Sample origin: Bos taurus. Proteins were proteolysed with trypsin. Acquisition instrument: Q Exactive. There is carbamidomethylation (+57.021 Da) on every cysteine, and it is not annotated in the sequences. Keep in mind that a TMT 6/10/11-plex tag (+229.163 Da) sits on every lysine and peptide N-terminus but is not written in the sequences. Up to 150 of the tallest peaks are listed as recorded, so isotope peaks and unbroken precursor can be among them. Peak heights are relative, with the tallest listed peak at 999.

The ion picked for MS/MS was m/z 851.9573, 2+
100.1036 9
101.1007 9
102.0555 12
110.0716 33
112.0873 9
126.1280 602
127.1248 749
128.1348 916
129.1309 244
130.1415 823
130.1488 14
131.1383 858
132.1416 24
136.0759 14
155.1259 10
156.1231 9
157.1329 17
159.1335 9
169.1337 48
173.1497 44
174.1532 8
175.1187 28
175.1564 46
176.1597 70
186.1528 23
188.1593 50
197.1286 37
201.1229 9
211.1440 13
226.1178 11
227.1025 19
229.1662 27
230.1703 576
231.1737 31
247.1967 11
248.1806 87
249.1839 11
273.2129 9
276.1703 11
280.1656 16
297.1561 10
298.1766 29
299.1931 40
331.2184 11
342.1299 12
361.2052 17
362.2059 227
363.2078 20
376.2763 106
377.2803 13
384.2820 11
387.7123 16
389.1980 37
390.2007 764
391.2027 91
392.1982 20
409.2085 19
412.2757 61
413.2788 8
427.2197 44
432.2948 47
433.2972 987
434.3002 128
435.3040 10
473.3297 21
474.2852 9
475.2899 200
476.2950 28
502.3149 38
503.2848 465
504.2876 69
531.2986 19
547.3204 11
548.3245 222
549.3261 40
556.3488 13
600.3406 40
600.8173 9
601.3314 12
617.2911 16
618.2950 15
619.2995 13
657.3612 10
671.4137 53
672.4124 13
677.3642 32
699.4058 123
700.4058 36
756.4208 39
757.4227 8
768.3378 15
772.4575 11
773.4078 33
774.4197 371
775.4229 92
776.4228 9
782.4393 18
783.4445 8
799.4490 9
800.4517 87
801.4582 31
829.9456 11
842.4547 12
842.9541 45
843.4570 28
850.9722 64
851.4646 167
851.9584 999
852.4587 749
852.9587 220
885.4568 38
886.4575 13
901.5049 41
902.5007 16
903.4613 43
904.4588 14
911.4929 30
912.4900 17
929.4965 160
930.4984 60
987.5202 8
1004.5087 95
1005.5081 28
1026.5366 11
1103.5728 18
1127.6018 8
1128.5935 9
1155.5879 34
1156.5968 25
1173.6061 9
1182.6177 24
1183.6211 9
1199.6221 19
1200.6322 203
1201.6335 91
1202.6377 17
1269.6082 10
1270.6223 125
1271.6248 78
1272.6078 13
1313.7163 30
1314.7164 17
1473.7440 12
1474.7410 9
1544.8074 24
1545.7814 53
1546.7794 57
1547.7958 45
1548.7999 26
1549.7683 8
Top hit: CLPVTEPEN[Deamidated]GK
Probability correct: 99%
Calculated mass: 1701.9013 Da
Precursor mass error: -0.7 ppm
Intensity explained: 88%
Backbone bonds with an ion: 10 of 10
Species: Bos taurus
Labelled peaks: 102.0555 [immonium E], 126.1280 [reporter ion], 127.1248 [reporter ion], 128.1348 [reporter ion], 129.1309 [reporter ion], 130.1415 [reporter ion], 130.1488 [reporter ion], 131.1383 [reporter ion], 132.1416 [reporter ion 13C], 169.1337 [int PV-CO], 197.1286 [int PV], 201.1229 [int VT], 211.1440 [int LP], 227.1025 [int EP], 230.1703 [tag ion], 231.1737 [tag ion 13C], 280.1656 [int PVT-H2O], 298.1766 [int PVT], 342.1299 [int PEN[Deamidated]], 362.2059 [a1], 363.2078 [a1 13C], 376.2763 [y1], 377.2803 [y1 13C], 387.7123 [y5^2], 390.2007 [b1], 391.2027 [b1 13C], 427.2197 [int PVTE], 433.2972 [y2], 434.3002 [y2 13C], 435.3040 [y2 13C2], 475.2899 [a2], 476.2950 [a2 13C], 503.2848 [b2], 504.2876 [b2 13C], 531.2986 [y3-NH3], 548.3245 [y3], 549.3261 [y3 13C], 600.3406 [b3], 600.8173 [y9^2], 657.3612 [y10^2], 671.4137 [a4], 672.4124 [a4 13C], 677.3642 [y4], 699.4058 [b4], 700.4058 [b4 13C], 772.4575 [a5], 774.4197 [y5], 775.4229 [y5 13C], 776.4228 [y5 13C2], 782.4393 [b5-H2O], 783.4445 [b5-H2O 13C], 800.4517 [b5], 801.4582 [b5 13C], 842.9541 [precursor-H2O^2], 843.4570 [precursor-H2O^2 13C], 851.9584 [precursor^2], 852.4587 [precursor^2 13C], 852.9587 [precursor^2 13C2], 885.4568 [y6-H2O], 886.4575 [y6-H2O 13C], 901.5049 [a6], 902.5007 [a6 13C], 903.4613 [y6], 904.4588 [y6 13C], 911.4929 [b6-H2O], 912.4900 [b6-H2O 13C], 929.4965 [b6], 930.4984 [b6 13C], 1004.5087 [y7], 1005.5081 [y7 13C], 1103.5728 [y8], 1127.6018 [a8], 1155.5879 [b8], 1156.5968 [b8 13C], 1182.6177 [y9-H2O], 1183.6211 [y9-H2O 13C], 1200.6322 [y9], 1201.6335 [y9 13C], 1202.6377 [y9 13C2], 1270.6223 [b9], 1271.6248 [b9 13C], 1313.7163 [y10], 1314.7164 [y10 13C]